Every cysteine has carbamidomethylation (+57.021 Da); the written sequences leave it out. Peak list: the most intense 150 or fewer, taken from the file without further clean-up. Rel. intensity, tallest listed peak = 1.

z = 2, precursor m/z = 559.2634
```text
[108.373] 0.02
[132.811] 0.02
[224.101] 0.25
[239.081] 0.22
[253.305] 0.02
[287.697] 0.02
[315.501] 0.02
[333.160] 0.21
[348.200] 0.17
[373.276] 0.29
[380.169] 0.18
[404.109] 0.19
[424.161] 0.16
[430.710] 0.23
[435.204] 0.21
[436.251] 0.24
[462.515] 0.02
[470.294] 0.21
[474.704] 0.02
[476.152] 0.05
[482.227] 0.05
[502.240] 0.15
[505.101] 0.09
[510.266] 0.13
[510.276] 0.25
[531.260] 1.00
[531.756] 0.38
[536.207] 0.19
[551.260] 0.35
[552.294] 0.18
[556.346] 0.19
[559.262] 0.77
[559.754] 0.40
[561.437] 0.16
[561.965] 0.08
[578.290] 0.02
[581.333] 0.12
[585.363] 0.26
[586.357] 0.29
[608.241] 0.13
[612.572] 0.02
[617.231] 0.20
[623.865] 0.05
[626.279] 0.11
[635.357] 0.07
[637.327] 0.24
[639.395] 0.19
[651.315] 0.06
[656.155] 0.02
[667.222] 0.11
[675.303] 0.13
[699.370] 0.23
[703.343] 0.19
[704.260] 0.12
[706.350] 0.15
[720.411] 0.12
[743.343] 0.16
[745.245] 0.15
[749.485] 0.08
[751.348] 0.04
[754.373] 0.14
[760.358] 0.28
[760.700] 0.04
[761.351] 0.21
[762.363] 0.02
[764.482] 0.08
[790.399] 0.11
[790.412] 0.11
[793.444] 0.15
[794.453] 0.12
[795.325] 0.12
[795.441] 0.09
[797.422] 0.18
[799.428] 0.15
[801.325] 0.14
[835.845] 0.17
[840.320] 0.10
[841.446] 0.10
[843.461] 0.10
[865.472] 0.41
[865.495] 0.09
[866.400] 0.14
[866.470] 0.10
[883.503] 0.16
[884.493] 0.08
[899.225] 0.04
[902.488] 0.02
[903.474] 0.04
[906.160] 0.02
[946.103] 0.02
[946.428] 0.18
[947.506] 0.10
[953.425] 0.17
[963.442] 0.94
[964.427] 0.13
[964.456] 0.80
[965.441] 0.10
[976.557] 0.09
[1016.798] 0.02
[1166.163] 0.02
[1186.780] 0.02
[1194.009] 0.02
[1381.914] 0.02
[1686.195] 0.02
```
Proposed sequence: GPPNS[Phospho]PDLKL
Estimated confidence: 0.98
Molecular formula: C46H77N12O18P
Calculated mass: 1116.5216 Da
Bonds covered: 4 of 9
Taxon: Homo sapiens
Measured neutral mass: 1116.512 Da
Specificity: one end was not made by the enzyme
Residues the ladder does not order: G1-P2, N4-S5, P6-D7, L8-L10
Ions assigned: y3 (373.276) | y4-H2O (470.294) | internal-PPNS[Phospho] (476.152) | y8²⁺ (482.227) | prec-H3PO4²⁺ (510.276) | prec²⁺ (559.262) | y5 (585.363) | internal-PNS[Phospho]PDL (704.260) | b7 (745.245) | b8-H3PO4 (760.358) | b8-H2O (840.320) | y8-H3PO4 (865.472) | y7 (866.400) | y8-H3PO4 iso1 (866.470) | y8-NH3 (946.428) | y8 (963.442)

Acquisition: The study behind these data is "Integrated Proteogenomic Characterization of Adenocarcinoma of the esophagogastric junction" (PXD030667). Species sampled: Homo sapiens. For digestion, trypsin was used. Analysis was carried out on autoflex.